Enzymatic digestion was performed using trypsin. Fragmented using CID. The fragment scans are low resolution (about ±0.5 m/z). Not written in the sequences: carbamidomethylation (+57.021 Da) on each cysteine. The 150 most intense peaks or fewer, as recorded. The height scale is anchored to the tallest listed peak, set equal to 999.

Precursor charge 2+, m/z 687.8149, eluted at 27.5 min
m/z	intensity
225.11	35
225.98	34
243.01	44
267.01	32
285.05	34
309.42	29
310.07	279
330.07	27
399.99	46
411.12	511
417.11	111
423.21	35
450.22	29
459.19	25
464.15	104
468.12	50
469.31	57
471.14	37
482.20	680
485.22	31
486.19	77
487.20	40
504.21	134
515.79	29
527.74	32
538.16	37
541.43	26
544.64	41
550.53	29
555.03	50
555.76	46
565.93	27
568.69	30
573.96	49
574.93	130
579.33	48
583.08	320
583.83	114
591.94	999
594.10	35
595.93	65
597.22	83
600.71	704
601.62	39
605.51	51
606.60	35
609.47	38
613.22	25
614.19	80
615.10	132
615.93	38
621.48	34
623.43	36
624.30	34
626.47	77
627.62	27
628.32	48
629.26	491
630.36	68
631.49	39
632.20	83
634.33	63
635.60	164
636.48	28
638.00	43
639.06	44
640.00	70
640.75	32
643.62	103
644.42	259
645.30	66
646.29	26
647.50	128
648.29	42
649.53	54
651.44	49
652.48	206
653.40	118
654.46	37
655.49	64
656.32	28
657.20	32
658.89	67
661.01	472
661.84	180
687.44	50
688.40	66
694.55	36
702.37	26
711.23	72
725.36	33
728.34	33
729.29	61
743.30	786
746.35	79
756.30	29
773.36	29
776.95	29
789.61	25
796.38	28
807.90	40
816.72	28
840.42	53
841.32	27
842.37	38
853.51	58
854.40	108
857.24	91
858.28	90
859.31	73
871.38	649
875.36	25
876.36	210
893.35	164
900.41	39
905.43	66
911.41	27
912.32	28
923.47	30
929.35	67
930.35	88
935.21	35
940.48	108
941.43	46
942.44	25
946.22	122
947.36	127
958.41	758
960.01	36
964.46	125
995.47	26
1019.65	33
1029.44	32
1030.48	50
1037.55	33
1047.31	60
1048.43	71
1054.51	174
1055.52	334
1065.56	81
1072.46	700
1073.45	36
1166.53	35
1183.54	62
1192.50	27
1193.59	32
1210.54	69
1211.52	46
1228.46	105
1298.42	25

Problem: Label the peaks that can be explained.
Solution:
310.07  y(2)
411.12  y(3)
482.20  y(4)
629.26  y(5)
743.30  y(6)
871.38  y(7)
958.41  y(8)
1072.46  y(9)
600.71  y(10)^2
644.42  y(11)^2
417.11  b(4)
504.21  b(5)
632.20  b(6)
746.35  b(7)
893.35  b(8)
964.46  b(9)
1065.56  b(10)
1228.46  b(11)
464.15  y(4)-H2O
854.40  y(7)-NH3
940.48  y(8)-H2O
1054.51  y(9)-H2O
285.05  b(3)-H2O
486.19  b(5)-H2O
614.19  b(6)-H2O
615.10  b(6)-NH3
728.34  b(7)-H2O
875.36  b(8)-H2O
876.36  b(8)-NH3
947.36  b(9)-NH3
1210.54  b(11)-H2O
615.93  b(6)-NH3+i
630.36  y(5)+i
1073.45  y(9)+i

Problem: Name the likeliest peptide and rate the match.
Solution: SSQNSQNFATYK
Confidence: confident

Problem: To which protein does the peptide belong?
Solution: Glutamate receptor 2 (Gria2, P23819, Mus musculus), residues 859 to 870 (shared; other genes: 1).